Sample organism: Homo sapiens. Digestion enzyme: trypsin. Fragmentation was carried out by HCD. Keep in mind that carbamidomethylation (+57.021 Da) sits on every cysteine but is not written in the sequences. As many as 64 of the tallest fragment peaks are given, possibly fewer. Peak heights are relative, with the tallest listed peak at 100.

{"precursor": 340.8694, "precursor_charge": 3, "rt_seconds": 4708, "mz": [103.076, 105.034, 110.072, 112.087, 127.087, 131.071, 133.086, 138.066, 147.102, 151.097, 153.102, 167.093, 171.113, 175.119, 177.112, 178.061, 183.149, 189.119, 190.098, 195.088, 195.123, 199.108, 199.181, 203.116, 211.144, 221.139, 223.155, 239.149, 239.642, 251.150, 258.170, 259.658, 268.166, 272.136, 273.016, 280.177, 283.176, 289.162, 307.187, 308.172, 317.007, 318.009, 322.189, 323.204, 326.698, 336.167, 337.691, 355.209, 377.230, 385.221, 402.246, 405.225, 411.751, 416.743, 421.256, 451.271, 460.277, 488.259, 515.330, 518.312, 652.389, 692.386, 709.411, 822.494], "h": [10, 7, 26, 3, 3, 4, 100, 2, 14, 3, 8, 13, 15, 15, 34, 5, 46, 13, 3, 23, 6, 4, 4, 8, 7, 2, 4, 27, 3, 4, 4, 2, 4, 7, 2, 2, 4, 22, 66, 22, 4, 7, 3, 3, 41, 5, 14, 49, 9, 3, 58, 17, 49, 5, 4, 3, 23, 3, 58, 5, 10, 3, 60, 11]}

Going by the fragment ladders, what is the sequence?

A precursor at m/z 340.8694 with charge 3+ means a neutral mass of 1019.586 Da.

y series read C-terminus first; origin at water plus a proton (19.018):
y1 175.119: +156.101 = R
y2 289.162: +114.043 = N
y3 402.246: +113.084 = L/I
y4 515.330: +113.084 = L/I
y5 652.389: +137.059 = H
y6 709.411: +57.022 = G
y7 822.494: +113.083 = L/I
Beyond the last y ion, up to the whole peptide (MH+): 198.10 = a gap that may be P + T (this step gives no order)

That gives <gap 198.10>LGHLLNR; these steps do not settle the rest. L is written for L/I.

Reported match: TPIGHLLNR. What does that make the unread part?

198.10: TP, 198.100 by calculation
Whole peptide: calculated 1019.588 Da, measured 1019.586.

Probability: 0.99
Explained peaks: immonium H (110.072), immonium R-NH3 (112.087), GH-CO internal (167.093), a2 (171.113), y1 (175.119), PI-CO internal (183.149), GH internal (195.088), b2 (199.108), PI internal (211.144), HL-CO internal (223.155), HL internal (251.150), y4(2+) (258.170), PIG internal (268.166), y2-NH3 (272.136), y2 (289.162), y8(3+) (307.187), IGH internal (308.172), y5(2+) (326.698), y6(2+) (355.209), y3-NH3 (385.221), y3 (402.246), PIGH internal (405.225), y7(2+) (411.751), IGHL internal (421.256), y8(2+) (460.277), b5-H2O (488.259), y4 (515.330), PIGHL internal (518.312), y5 (652.389), y6-NH3 (692.386), y6 (709.411), y7 (822.494)